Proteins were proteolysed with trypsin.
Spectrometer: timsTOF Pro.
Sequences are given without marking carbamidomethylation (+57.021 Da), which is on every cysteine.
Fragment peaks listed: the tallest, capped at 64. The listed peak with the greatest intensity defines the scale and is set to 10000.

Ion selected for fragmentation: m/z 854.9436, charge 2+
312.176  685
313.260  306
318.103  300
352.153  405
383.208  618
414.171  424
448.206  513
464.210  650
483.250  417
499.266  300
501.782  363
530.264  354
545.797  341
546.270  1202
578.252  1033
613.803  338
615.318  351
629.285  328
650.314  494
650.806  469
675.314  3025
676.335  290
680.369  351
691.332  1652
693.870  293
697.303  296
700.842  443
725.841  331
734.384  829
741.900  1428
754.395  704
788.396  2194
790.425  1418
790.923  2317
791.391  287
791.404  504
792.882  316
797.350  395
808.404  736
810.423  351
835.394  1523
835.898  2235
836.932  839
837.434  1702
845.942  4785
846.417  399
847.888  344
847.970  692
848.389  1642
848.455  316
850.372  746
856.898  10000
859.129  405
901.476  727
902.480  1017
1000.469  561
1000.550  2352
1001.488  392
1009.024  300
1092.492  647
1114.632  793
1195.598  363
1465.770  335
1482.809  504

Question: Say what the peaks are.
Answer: y2 (312.176) | y3 (383.208) | y4 (546.270) | y5 (675.314) | y6 (788.396) | y7 (901.476) | y8 (1000.550) | y13 (1482.809) | y13^2 (741.900) | y14^2 (790.425) | b8 (808.404) | y13-17 (1465.770) | b5-18 (464.210) | b6-18 (578.252) | b7-18 (691.332) | b8-17 (791.391) | precursor-18^2 (845.942) | precursor-17^2 (846.417) | int(PGTNI) (483.250) | y14^2+i (790.923)

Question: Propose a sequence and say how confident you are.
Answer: EPPGTNIVILEYAHR, 99%

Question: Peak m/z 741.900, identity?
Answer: For m/z 741.900, the assignment is y13^2: the last 13 residues (PGTNIVILEYAHR), charge 2+.